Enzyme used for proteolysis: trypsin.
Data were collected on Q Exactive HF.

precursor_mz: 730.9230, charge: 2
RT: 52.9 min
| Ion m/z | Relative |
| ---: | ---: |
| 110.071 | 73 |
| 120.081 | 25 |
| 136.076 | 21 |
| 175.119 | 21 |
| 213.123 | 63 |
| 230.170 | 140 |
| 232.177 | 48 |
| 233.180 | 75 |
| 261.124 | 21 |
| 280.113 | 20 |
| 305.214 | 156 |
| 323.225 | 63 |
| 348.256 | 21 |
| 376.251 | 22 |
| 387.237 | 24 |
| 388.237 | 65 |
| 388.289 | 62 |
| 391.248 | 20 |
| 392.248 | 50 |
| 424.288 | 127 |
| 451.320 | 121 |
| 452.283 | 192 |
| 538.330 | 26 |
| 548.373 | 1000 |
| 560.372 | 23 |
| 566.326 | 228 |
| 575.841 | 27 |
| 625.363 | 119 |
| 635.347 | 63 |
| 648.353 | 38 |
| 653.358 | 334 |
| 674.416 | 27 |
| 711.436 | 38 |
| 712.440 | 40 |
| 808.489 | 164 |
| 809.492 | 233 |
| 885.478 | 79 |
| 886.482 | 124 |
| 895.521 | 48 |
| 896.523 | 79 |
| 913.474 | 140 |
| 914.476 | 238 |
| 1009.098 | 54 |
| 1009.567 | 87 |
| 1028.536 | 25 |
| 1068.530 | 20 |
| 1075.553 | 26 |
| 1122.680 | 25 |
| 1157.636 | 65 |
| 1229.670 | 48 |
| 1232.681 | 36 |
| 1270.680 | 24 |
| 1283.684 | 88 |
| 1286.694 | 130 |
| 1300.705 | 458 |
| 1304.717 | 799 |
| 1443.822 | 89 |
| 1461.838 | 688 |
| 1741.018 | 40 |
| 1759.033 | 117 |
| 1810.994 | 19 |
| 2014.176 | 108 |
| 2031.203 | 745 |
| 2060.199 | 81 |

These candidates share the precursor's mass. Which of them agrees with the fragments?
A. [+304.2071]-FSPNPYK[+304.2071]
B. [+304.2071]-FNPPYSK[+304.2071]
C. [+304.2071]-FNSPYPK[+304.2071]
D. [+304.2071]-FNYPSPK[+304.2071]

Choice C ([+304.2071]-FNSPYPK[+304.2071]). Matches (b and y ions) = 4 for A, 5 for B, 10 for C and 7 for D.

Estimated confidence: very strong
Assignments: 120.08 -> imm F; 136.08 -> imm Y; 305.21 -> tag ion; 424.29 -> a1; 451.32 -> y1; 452.28 -> b1; 538.33 -> a2; 548.37 -> y2; 566.33 -> b2; 625.36 -> a3; 635.35 -> b3-H2O; 653.36 -> b3; 711.44 -> y3; 808.49 -> y4; 885.48 -> a5; 895.52 -> y5; 913.47 -> b5; 1009.57 -> y6